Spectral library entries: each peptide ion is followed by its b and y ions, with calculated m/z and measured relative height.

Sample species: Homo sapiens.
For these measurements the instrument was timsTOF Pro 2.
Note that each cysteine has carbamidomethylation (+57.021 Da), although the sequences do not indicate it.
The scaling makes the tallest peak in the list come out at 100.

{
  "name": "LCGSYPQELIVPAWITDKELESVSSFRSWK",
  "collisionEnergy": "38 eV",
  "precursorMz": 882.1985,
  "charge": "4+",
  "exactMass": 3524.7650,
  "peaks": {"274.122": [55, "b2"],"418.175": [30, "b4"],"449.233": [73, "y7²⁺"],"542.283": [76, "y9²⁺"],"581.239": [26, "b5"],"806.350": [53, "b7"],"810.426": [80, "y6"],"849.428": [61, "y14²⁺"],"897.458": [100, "y7"],"899.952": [83, "y15²⁺"],"935.393": [37, "b8"],"956.494": [61, "y16²⁺"],"1036.530": [56, "b18²⁺"],"1048.477": [64, "b9"],"1049.534": [52, "y17²⁺"],"1083.558": [42, "y9"],"1085.052": [12, "y18²⁺"],"1133.579": [71, "y19²⁺"],"1161.561": [22, "b10"],"1183.113": [45, "y20²⁺"],"1239.655": [58, "y21²⁺"],"1260.629": [43, "b11"],"1360.718": [82, "y23²⁺"],"1428.719": [15, "b13"],"1473.274": [71, "y25²⁺"]}
}

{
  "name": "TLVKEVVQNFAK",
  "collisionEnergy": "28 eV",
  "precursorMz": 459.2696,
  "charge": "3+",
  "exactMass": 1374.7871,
  "peaks": {"314.207": [34, "b3"],"365.218": [46, "y3"],"385.245": [33, "b7²⁺"],"442.302": [34, "b4"],"449.274": [49, "b8²⁺"],"479.261": [87, "y4"],"531.801": [82, "y9²⁺"],"571.345": [71, "b5"],"581.335": [29, "y10²⁺"],"607.320": [93, "y5"],"637.877": [33, "y11²⁺"],"670.413": [48, "b6"],"706.388": [73, "y6"],"769.482": [35, "b7"],"805.457": [42, "y7"],"934.499": [100, "y8"],"1011.583": [14, "b9"],"1062.594": [45, "y9"]}
}

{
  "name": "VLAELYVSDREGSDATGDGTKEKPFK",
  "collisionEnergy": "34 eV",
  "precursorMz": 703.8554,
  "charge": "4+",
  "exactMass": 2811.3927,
  "peaks": {"284.197": [66, "b3"],"294.181": [29, "y2"],"391.234": [35, "y3"],"413.239": [100, "b4"],"467.771": [72, "y8²⁺"],"519.329": [36, "y4"],"526.324": [43, "b5"],"553.796": [42, "y10²⁺"],"604.320": [52, "y11²⁺"],"639.838": [51, "y12²⁺"],"648.372": [45, "y5"],"689.387": [44, "b6"],"697.352": [44, "y13²⁺"],"740.868": [51, "y14²⁺"],"769.378": [60, "y15²⁺"],"776.466": [81, "y6"],"788.455": [89, "b7"],"833.900": [46, "y16²⁺"],"875.487": [45, "b8"],"877.514": [28, "y7"],"911.950": [57, "y17²⁺"],"934.536": [58, "y8"],"939.939": [30, "b18²⁺"],"1012.980": [84, "y19²⁺"],"1049.563": [51, "y9"],"1062.514": [90, "y20²⁺"],"1106.584": [31, "y10"],"1144.046": [54, "y21²⁺"],"1200.588": [49, "y22²⁺"],"1207.632": [48, "y11"]}
}